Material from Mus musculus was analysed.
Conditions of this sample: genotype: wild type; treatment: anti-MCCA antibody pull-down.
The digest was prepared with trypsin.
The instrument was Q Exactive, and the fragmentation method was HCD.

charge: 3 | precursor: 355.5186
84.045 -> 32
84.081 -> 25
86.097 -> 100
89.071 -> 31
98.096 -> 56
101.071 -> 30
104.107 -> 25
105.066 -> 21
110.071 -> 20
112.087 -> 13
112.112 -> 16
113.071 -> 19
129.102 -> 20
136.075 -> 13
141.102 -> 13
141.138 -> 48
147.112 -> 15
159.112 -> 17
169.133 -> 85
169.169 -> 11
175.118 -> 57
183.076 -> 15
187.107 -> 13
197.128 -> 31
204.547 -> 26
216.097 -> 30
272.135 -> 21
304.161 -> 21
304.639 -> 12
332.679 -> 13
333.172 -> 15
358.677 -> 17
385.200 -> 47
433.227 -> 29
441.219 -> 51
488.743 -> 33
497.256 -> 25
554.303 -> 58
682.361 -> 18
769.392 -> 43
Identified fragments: -
Rank 1: unassigned